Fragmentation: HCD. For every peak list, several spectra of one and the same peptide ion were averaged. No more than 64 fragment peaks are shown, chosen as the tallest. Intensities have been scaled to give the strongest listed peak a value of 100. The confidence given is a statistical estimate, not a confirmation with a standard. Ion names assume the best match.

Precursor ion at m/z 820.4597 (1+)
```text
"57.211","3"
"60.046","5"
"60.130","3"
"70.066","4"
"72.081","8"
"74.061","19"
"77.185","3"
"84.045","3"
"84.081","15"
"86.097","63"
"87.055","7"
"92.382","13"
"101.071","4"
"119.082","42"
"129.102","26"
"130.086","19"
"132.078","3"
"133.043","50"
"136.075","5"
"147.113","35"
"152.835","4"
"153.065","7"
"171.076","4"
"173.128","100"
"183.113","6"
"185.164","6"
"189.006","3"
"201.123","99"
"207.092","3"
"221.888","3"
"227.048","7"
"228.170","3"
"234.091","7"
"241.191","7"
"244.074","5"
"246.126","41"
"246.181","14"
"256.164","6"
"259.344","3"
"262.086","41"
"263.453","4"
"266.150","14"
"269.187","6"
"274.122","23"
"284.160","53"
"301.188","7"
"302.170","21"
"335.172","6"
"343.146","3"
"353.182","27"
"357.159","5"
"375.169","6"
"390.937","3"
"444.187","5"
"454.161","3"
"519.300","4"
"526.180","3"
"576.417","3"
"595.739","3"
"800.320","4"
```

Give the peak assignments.
y1 +K 147.113
y2 +V 246.181
y4 +C(+57.02)L 519.300
b2 +SL 201.123
b3 +T 302.170
y1-H2O 129.102
y2-H2O 228.170
b4-H2O 444.187
a1 60.046
a2 173.128
internal LTC(+57.02)-H2O 357.159
internal LTC(+57.02) 375.169
immonium V 72.081
immonium T 74.061
immonium K-NH3 84.081
immonium L/I 86.097
immonium C(cam) 133.043

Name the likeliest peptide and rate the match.
SLTC(+57.02)LVK
Est. probability: 99%
Lower-ranked matches: none in contention

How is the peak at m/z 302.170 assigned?
You are looking at b3 at m/z 302.170, which corresponds to the first 3 residues (SLT), charge 1+.

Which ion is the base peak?
m/z 173.128 is identified as a2, representing the first 2 residues (SL), charge 1+, minus CO.

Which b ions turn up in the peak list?
b2 and b3.

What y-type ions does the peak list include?
y1, y2 and y4.